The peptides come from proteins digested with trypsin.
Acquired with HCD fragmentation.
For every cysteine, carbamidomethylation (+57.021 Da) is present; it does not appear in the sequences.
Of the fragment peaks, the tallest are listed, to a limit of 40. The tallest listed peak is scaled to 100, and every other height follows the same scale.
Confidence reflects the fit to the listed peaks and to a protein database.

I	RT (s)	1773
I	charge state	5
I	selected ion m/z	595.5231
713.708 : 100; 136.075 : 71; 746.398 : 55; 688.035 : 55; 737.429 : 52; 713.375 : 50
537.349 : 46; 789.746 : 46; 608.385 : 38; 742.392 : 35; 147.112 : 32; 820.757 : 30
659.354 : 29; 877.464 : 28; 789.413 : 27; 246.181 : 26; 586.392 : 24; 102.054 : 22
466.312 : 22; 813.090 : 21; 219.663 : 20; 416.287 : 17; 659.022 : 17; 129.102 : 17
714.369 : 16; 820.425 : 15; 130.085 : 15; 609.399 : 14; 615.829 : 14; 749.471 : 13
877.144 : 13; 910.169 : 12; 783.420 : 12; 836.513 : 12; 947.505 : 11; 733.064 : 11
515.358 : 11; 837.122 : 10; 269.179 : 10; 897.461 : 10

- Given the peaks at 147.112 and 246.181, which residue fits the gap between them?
  The distance between the peaks is 99.069, which fits the residue mass of valine (V), 99.068.

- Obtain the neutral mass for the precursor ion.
  That works out to 2972.579 Da: (m/z − 1.00728) × 5.

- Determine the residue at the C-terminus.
  K, lysine.

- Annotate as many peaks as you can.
  y1 147.112, y2 246.181, y4 416.287, y5 515.358, y6 586.392, y17(3+) 659.022, y18(3+) 713.375, y19(3+) 746.398, y20(3+) 789.413, y21(3+) 813.090, b4 466.312, b5 537.349, b5(2+) 269.179, b6 608.385, b7 737.429, b18(3+) 688.035, b19(3+) 742.392, b21(3+) 820.425, y1-18 129.102, y1-17 130.085, imm. E 102.054, imm. Y 136.075, y17(3+) 13C 659.354, y18(3+) 13C 713.708, y20(3+) 13C 789.746, b21(3+) 13C 820.757

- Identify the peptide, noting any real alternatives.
  LRPVAAEVYGTERQPRTHYYAVAVVK (99%)

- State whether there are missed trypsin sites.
  Missed after R13 and R16; count 2.

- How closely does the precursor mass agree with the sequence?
  The mass error is -6.5 ppm, as the calculated m/z is 595.5270.